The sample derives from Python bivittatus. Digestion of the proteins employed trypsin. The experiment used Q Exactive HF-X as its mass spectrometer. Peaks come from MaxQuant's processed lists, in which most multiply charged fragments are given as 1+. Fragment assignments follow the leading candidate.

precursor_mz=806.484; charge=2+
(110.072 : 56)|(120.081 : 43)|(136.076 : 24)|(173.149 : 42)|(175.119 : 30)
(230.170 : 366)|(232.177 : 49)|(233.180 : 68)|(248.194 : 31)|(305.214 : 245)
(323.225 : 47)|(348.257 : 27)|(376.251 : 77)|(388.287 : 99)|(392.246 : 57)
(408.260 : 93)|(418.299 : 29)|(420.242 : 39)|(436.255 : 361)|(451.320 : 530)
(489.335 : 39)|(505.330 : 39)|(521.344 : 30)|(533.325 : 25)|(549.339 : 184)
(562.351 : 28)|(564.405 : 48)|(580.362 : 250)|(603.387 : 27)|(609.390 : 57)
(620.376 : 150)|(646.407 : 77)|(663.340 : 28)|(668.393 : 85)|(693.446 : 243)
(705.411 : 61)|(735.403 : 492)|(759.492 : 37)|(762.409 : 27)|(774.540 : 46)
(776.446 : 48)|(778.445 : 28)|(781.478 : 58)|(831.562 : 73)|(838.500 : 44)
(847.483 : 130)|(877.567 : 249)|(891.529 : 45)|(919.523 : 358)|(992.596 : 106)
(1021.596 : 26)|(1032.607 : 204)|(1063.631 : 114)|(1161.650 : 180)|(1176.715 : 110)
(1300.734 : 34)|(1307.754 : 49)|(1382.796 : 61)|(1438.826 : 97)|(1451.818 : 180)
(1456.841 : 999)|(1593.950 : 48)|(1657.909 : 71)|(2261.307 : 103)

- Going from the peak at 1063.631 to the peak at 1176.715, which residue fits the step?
  Observed difference: 113.084. Matching residue: leucine or isoleucine (L/I). Residue mass: 113.084.

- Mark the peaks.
  - 451.320: y1 +K[+304.2071]
- 580.362: y2 +E
- 693.446: y3 +L
- 877.567: y5 +AL
- 992.596: y6 +D
- 1063.631: y7 +A
- 1176.715: y8 +L
- 436.255: b1 +[+304.2071]-M
- 549.339: b2 +L
- 620.376: b3 +A
- 735.403: b4 +D
- 919.523: b6 +AL
- 1032.607: b7 +L
- 1161.650: b8 +E
- 562.351: y2-H2O
- 408.260: a1
- 521.344: a2
- 891.529: a6
- 305.214: cleaved tag

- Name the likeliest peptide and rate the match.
  [+304.2071]-MLADALLEK[+304.2071]
Est. probability: 0.99
Runners-up: -